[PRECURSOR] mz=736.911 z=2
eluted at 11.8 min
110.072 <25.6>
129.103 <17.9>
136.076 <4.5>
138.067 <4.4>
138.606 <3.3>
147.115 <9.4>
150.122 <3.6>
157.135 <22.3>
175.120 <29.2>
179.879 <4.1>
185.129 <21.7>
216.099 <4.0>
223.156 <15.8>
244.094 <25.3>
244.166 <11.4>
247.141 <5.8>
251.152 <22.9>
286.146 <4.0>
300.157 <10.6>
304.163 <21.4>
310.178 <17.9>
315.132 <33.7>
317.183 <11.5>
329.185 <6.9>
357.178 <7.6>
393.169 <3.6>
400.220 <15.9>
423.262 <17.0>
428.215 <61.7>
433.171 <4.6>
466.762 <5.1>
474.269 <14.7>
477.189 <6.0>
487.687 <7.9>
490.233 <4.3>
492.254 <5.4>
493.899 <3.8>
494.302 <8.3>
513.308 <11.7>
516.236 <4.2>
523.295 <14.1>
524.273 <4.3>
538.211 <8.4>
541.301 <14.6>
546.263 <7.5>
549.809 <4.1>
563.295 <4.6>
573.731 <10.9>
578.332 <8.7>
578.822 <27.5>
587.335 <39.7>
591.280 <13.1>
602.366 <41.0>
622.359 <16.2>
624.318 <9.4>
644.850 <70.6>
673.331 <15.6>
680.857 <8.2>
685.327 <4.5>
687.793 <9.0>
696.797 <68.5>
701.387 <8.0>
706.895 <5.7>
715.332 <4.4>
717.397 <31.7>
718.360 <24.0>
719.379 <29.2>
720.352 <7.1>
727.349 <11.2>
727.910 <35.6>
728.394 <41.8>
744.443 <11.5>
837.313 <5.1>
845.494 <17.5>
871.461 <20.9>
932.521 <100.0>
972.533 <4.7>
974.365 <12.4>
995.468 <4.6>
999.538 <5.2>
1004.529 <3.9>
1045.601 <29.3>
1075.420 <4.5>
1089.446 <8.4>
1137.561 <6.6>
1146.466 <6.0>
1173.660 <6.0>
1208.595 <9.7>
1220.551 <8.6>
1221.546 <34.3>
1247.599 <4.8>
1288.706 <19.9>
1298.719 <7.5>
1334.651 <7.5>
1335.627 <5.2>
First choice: AIDQISKDKGLER
Reliability: very high, 99%
Other contenders: none in contention
PTMs: none | Calculated monoisotopic mass: 1471.7995 Da | Share of listed intensity explained: 55% | Bond coverage: 11 of 12 | Protein match: Transcription termination/antitermination protein NusA (nusA, Q72EQ9) | Species: Nitratidesulfovibrio vulgaris | Observed mass: 1471.807 Da | Stretches of unproven order: G10-L11
Peak assignments:
157.135: a2
175.120: y1
185.129: b2
216.099: int. DQ-CO
244.094: int. DQ
286.146: y2-H2O
300.157: b3
304.163: y2
329.185: int. QIS
357.178: int. IDQ
400.220: y3-NH3
428.215: b4
466.762: y8(2+)
474.269: y4
513.308: a5
523.295: y9(2+)
524.273: b5-NH3
541.301: b5
578.332: y10-H2O(2+)
578.822: y10-NH3(2+)
587.335: y10(2+)
602.366: y5
644.850: y11(2+)
701.387: y12(2+)
717.397: y6
727.910: precursor-H2O(2+)
728.394: precursor-NH3(2+)
845.494: y7
871.461: b8
932.521: y8
999.538: b9
1045.601: y9
1173.660: y10
1288.706: y11
1298.719: b12

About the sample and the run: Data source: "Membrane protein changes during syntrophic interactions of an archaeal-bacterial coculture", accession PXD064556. Species in the dataset: Nitratidesulfovibrio vulgaris str. Hildenborough and Methanococcus maripaludis S2. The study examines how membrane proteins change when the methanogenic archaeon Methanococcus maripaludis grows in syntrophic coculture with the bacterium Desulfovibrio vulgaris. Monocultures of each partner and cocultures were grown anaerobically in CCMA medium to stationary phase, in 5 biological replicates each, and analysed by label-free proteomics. Sample conditions: material: whole cells; medium: CCMA medium, anaerobic, 37 °C; time: stationary phase. The proteins were cleaved with trypsin. The measurements used Orbitrap Exploris 480 as the mass spectrometer and HCD for fragmentation.